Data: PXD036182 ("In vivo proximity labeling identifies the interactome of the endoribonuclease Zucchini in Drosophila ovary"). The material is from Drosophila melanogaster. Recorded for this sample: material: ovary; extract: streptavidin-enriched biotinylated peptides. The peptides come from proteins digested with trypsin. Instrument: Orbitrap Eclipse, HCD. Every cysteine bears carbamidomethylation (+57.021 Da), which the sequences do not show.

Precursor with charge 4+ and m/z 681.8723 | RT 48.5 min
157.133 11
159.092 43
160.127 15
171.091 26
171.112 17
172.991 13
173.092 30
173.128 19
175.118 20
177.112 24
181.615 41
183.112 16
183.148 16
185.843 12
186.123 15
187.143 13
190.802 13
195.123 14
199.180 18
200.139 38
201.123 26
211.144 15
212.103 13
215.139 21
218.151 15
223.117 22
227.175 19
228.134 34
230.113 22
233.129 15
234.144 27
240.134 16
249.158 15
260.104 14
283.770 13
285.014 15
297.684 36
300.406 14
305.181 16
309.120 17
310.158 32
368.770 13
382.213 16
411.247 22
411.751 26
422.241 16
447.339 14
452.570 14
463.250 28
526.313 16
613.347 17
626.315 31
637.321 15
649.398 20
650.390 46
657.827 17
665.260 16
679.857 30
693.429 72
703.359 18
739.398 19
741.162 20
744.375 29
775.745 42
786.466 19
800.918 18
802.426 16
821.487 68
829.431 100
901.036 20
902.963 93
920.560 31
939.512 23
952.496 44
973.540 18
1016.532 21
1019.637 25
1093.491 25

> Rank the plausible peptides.
ATVKPPVQVFGLEGRYATALYSAASK
Chance of being right: 0.99

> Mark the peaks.
| m/z | ion |
|---|---|
| 234.14 | y(2)+ +SK |
| 305.18 | y(3)+ +A |
| 463.25 | y(5)+ +SA |
| 626.32 | y(6)+ +Y |
| 739.40 | y(7)+ +L |
| 679.86 | y(13)++ |
| 744.38 | y(14)++ +E |
| 800.92 | y(15)++ +L |
| 829.43 | y(16)++ +G |
| 902.96 | y(17)++ +F |
| 952.50 | y(18)++ +V |
| 1016.53 | y(19)++ +Q |
| 775.75 | y(22)+++ +PPV |
| 173.09 | b(2)+ +AT |
| 249.16 | b(5)++ +VKP |
| 297.68 | b(6)++ +P |
| 693.43 | b(7)+ +V |
| 821.49 | b(8)+ +Q |
| 411.25 | b(8)++ |
| 920.56 | b(9)+ +V |
| 171.11 | GL internal |
| 173.13 | TV-CO internal |
| 183.11 | TV-H2O internal |
| 200.14 | VQ-CO internal |
| 201.12 | TV internal |
| 212.10 | SAA-H2O internal |
| 228.13 | VQ internal |
| 230.11 | SAA internal |
| 422.24 | PPVQ internal |

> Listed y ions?
y2, y3, y5, y6, y7, y13, y14, y15, y16, y17, y18, y19 and y22.

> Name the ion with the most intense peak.
m/z 829.431 represents y(16)++, namely the last 16 residues (GLEGRYATALYSAASK), charge 2+.

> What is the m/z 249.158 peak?
m/z 249.158 = b(5)++; the first 5 residues (ATVKP), charge 2+.